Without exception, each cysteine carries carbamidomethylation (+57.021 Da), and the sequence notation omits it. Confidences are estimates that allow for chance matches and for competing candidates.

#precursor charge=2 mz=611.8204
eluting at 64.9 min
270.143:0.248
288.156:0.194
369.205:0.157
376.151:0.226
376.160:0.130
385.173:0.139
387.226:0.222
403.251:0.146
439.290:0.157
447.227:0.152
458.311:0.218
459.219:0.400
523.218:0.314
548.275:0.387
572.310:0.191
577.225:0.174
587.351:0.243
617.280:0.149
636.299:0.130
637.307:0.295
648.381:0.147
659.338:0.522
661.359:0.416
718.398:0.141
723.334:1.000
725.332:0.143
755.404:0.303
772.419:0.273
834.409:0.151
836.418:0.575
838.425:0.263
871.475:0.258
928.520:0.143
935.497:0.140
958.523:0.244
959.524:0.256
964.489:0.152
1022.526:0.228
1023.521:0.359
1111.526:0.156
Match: SLSVLSLDNM(+15.99)K - 99%
Mods: oxidation on M10; Chemical formula: C51H91N13O19S; Theoretical neutral mass: 1221.6275 Da; Precursor error: -1.0 ppm; Intensity explained: 51%; Cleavages seen: 6 of 10; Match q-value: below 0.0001; Neutral mass: 1221.626 Da
Ion assignments:
ion	m/z
b3-H2O	270.143
b3	288.156
b4	387.226
y4-CH4SO	459.219
y4	523.218
y5-CH4SO	572.310
b6	587.351
y5	636.299
y6-CH4SO	659.338
y6	723.334
y7-CH4SO	772.419
y7	836.418
y8	935.497
y9-CH4SO	958.523
y9-CH4SO isotope	959.524
y9	1022.526

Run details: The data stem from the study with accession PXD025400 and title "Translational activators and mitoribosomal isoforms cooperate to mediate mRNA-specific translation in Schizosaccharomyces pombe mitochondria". The sample comes from Schizosaccharomyces pombe 927. Proteins were proteolysed with trypsin. The spectra were recorded on timsTOF Pro.